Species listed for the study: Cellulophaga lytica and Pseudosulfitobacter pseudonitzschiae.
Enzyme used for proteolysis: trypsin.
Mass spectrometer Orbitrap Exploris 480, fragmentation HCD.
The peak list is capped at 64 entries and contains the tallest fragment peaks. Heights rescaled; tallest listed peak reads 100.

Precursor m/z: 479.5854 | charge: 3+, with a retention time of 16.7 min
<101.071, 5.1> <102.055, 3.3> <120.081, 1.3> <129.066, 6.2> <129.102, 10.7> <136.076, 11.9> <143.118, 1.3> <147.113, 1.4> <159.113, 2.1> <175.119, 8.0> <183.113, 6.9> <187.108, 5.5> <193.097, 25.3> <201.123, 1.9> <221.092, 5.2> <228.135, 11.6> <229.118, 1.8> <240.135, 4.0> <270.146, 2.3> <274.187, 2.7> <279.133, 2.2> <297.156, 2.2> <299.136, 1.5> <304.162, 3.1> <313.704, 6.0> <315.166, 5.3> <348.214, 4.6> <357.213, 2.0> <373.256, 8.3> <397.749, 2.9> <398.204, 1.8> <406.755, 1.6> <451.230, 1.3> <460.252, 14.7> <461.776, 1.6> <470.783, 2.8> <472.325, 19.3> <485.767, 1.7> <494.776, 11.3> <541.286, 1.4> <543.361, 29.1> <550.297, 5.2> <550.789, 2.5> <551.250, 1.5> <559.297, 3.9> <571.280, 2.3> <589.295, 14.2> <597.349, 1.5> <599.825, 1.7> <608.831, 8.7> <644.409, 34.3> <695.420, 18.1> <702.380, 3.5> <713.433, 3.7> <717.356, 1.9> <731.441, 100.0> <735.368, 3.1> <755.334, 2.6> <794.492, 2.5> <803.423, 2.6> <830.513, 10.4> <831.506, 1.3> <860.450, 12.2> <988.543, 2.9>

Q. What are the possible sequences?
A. {"GYVEKGTIEGVER": 0.99}

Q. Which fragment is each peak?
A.
  193.097 a2
  460.252 y4
  589.295 y5
  860.450 y8
  136.076 imm Y
  494.776 y9^2
  608.831 y11^2
  175.119 y1
  221.092 b2
  550.297 y10-H2O^2
  559.297 y10^2
  702.380 y6
  102.055 imm E
  304.162 y2
  735.368 b7
  988.543 y9
  803.423 y7
  550.789 y10-NH3^2
  571.280 y5-H2O
  357.213 internal VEK
  717.356 b7-H2O
  485.767 y9-H2O^2
  599.825 y11-H2O^2
Probably mixed in: GAVSTAVVVR (2+), giving b2 129.066, b3 228.135, y2 274.187, b4 315.166, y3 373.256, y4 472.325, y5 543.361, y6 644.409, y7 731.441, y8 830.513